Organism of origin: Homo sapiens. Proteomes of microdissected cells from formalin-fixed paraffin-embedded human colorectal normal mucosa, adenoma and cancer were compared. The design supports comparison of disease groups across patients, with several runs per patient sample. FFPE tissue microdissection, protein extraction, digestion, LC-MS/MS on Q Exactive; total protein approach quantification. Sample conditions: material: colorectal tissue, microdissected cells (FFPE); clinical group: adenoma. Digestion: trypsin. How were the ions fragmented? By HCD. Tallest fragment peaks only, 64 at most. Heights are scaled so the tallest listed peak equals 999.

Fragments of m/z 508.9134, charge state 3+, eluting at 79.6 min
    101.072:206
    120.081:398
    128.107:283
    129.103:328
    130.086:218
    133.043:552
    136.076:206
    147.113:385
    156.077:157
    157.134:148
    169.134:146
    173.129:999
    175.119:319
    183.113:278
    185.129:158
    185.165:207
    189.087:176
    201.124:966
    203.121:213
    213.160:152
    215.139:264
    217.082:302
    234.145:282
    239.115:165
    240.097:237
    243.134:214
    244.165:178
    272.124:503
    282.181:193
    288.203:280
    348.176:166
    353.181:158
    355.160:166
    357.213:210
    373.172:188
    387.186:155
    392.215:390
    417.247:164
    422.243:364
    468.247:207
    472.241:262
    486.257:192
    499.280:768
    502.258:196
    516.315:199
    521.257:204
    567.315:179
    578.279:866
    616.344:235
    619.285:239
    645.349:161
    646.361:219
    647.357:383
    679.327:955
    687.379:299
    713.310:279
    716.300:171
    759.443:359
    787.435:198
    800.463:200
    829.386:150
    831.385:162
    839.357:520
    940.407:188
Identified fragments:
| m/z | ion |
|---|---|
| 147.113 | y1 |
| 234.145 | y2 |
| 392.215 | y4 |
| 521.257 | y5 |
| 578.279 | y6 |
| 679.327 | y7 |
| 839.357 | y8 |
| 940.407 | y9 |
| 201.124 | b2 |
| 357.213 | b4 |
| 472.241 | b5 |
| 129.103 | y1-H2O |
| 130.086 | y1-NH3 |
| 183.113 | b2-H2O |
| 282.181 | b3-H2O |
| 567.315 | b6-H2O |
| 173.129 | a2 |
| 272.124 | internal-VGD |
| 373.172 | internal-TVGD |
| 387.186 | internal-GDIT |
| 133.043 | imm C(cam) |
First choice: VTVGDITC(+57.02)TGEGTSK
How sure: 99%
Chemical formula: C61H105N17O26S
Theoretical neutral mass: 1523.7137 Da
Intensity explained: 47%
Source protein: Interferon-inducible double-stranded RNA-dependent protein kinase activator A (PRKRA, O75569)
Organism: Homo sapiens
Neutral mass: 1523.718 Da
Stretches of unproven order: V1-T2, V3-G4, G12-T13